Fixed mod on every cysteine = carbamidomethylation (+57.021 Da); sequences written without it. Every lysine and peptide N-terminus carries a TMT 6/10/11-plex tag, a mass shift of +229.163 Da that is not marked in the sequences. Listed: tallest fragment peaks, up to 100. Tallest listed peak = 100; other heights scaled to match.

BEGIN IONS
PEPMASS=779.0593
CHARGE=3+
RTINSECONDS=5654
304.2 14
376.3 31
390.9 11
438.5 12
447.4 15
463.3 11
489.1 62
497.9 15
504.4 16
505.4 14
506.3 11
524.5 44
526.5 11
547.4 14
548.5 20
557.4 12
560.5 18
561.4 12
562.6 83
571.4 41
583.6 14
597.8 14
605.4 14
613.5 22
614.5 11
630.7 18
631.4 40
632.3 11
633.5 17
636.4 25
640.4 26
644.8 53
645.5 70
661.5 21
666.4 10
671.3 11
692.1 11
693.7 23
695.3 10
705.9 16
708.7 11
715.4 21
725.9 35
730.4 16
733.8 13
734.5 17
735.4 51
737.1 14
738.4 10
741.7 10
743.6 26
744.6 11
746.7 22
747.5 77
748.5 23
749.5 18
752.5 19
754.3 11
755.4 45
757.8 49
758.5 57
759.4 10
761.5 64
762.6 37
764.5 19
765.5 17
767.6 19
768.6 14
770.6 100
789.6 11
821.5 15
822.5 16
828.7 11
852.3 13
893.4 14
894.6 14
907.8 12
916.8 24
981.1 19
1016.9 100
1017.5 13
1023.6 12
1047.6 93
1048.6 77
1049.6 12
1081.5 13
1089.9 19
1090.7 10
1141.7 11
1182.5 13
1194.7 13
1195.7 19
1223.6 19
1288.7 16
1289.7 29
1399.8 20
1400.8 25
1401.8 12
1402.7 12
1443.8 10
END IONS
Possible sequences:
- D[-18.0106]DNHSLTFFPESTEQK: long shot
- DD[-18.0106]NHSLTFFPESTEQK: long shot
- DDNHS[-18.0106]LTFFPESTEQK: long shot
Interpreted peaks, assuming the first: 376.3 [y1]; 390.9 [b5++]; 447.4 [b6++]; 497.9 [b7++]; 504.4 [y2]; 524.5 [y7++]; 571.4 [b8++]; 597.8 [y8++]; 633.5 [y3]; 644.8 [b9++]; 671.3 [y9++]; 734.5 [y4]; 757.8 [b11++]; 821.5 [y5]; 893.4 [b6]; 1047.6 [y7]; 1048.6 [y7 isotope]; 1141.7 [b8]; 1194.7 [y8]; 1288.7 [b9]

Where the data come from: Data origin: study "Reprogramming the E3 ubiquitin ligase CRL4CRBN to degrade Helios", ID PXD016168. Sample from Homo sapiens. Conditions of this sample: run type: fraction series; strain: Jurkat; material: cells; health: T-cell acute lymphoblastic leukemia cell line; time: 4 hours; tmt channels: vehicle (DMSO) x3, ALV1 1 µM, ALV2 1 µM; fraction: 15. Digestion was done with trypsin. Spectra were acquired by CID fragmentation; the instrument was Orbitrap Fusion Lumos. Fragment m/z values are accurate only to about 0.5.